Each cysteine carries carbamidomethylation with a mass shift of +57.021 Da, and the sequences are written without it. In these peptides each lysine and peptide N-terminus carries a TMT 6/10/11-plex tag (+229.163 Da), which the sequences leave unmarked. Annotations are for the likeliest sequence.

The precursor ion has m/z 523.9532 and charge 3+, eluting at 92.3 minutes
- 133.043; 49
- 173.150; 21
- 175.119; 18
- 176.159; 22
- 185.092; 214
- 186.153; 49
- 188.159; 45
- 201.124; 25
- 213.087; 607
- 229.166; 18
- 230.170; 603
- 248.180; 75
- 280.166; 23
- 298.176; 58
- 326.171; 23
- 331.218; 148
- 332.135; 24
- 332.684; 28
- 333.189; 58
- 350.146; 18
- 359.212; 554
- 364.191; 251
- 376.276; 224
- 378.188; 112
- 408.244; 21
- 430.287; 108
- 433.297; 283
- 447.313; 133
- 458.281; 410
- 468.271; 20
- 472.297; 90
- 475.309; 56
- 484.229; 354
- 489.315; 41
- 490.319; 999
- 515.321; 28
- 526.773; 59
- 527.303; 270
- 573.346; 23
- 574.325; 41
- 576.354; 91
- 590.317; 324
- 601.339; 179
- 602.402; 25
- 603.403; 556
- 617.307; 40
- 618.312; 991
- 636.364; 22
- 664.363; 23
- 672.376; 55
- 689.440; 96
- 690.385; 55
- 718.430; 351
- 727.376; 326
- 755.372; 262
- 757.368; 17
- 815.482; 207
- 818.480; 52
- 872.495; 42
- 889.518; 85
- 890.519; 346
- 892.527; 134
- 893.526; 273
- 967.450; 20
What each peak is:
133.043 → imm(C(cam))
185.092 → internal PD-CO
213.087 → internal PD
230.170 → tag ion
326.171 → internal PDI
331.218 → a1
350.146 → internal HPD
359.212 → b1
376.276 → y1
378.188 → b4++
408.244 → y6++
430.287 → a2
433.297 → y2
458.281 → b2
484.229 → b6++
490.319 → y3
590.317 → a3
603.403 → y4
618.312 → b3
718.430 → y5
727.376 → a4
755.372 → b4
815.482 → y6
967.450 → b6
Possible peptides:
1. EVCHPDIGGK (prob. 99%)
Molecular formula: C62[13C]8H114N16[15N]2O20S; Monoisotopic mass: 1568.8387 Da; Precursor error: -0.6 ppm; Matched intensity: 72%; Bonds covered: 9 of 9; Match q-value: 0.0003; Taxon: Homo sapiens

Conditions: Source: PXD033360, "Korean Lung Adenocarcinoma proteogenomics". Species sampled: Homo sapiens. Sample conditions: material: lung tissue; clinical group: never-smoker lung adenocarcinoma without EGFR or ALK alteration; extract: tryptic peptides, high-pH reversed-phase fraction, global proteome; fraction: 5. The digesting enzyme was trypsin. Instrument: Q Exactive (fragmentation by HCD).